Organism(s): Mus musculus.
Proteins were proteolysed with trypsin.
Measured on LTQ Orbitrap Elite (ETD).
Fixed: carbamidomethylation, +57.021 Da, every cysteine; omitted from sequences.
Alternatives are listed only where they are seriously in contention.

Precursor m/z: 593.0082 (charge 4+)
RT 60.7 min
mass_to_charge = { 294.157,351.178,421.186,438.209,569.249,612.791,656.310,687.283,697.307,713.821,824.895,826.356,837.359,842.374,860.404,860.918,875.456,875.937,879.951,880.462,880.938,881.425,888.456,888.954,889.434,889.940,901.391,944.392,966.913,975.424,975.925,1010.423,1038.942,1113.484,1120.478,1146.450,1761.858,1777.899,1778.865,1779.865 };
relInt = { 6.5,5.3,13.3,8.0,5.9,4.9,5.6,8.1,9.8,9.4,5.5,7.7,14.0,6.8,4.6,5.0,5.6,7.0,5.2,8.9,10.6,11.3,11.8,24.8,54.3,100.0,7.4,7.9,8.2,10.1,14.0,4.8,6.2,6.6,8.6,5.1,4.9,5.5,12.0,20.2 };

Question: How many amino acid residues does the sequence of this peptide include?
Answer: It contains 19 residues.

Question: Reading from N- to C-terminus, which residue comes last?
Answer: It is lysine (K).

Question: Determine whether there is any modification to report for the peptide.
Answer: Modified: yes (oxidation on M2).

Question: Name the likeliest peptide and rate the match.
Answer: QM[+15.9949]QEHEQDSELREQMSGYK
Probability: 99%

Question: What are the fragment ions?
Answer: {"z2": 294.157, "z3": 351.178, "c3": 421.186, "z4": 438.209, "z5": 569.249, "z10^2+": 612.791, "z11^2+": 656.310, "c5": 687.283, "z6": 697.307, "z12^2+": 713.821, "z7": 826.356, "c13^2+": 837.359, "z14^2+": 842.374, "c14^2+": 901.391, "c7": 944.392, "c15^2+": 966.913, "z16^2+": 975.424, "z16^2+ isotope": 975.925, "c16^2+": 1010.423, "c17^2+": 1038.942, "c18^2+": 1120.478, "c9": 1146.450}

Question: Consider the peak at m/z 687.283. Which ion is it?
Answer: The signal at m/z 687.283 is annotated c5: the first 5 residues (QMQEH), charge 1+.

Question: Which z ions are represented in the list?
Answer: z2, z3, z4, z5, z6, z7, z10, z11, z12, z14 and z16.

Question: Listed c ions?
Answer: c3, c5, c7, c9, c13, c14, c15, c16, c17 and c18.